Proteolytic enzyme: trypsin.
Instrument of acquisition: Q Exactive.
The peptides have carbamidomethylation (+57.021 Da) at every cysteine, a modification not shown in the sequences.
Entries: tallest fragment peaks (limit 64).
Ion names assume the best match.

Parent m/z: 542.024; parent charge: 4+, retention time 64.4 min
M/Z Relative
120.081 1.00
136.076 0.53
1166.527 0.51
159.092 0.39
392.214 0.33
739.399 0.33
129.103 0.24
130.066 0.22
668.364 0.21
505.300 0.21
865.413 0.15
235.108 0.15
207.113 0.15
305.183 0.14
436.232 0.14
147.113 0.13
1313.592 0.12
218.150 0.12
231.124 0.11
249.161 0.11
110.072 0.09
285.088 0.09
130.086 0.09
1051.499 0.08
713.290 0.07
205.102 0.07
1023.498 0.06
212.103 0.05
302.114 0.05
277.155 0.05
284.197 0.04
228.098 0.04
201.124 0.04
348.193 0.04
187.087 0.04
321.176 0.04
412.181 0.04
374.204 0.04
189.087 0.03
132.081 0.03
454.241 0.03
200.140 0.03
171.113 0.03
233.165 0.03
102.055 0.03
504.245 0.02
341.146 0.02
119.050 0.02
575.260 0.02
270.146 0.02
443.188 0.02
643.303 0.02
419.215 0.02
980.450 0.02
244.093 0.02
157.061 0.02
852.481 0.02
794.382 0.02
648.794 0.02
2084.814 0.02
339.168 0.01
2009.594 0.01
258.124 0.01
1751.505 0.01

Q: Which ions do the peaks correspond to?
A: 102.055 imm(E), 110.072 imm(H), 120.081 imm(F), 129.103 y1-H2O, 130.086 y1-NH3, 136.076 imm(Y), 147.113 y1, 159.092 b3(2+), 189.087 b2, 200.140 y2-H2O, 201.124 y2-NH3, 207.113 internal-AY-CO, 212.103 internal-PN, 218.150 y2, 235.108 internal-AY, 244.093 internal-NE, 249.161 internal-YI-CO, 258.124 internal-AW, 277.155 internal-YI, 302.114 internal-WD, 305.183 y3, 341.146 internal-PNE, 348.193 internal-IAY, 374.204 y4-H2O, 392.214 y4, 412.181 internal-PNEA, 436.232 b4-H2O, 454.241 b4, 505.300 y5, 575.260 b10-NH3(2+), 648.794 b11-NH3(2+), 668.364 y6, 713.290 internal-PNEAWD, 739.399 y7, 794.382 b7, 852.481 y8, 865.413 b8, 1023.498 y18-H2O(2+), 1051.499 b9, 1166.527 b10, 1313.592 b11

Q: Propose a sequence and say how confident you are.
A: TSKHPNEAWDFIAYISSAK [confident, 99%]

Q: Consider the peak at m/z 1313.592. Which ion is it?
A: You are looking at b11 at m/z 1313.592, which corresponds to the first 11 residues (TSKHPNEAWDF), charge 1+.

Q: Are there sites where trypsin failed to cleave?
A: 1; cleavage was missed after K3.

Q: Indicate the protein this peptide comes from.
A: Sugar ABC transporter substrate-binding protein (FUT82_05780, A0AAE6M7A2, Treponema phagedenis), residues 318 to 336.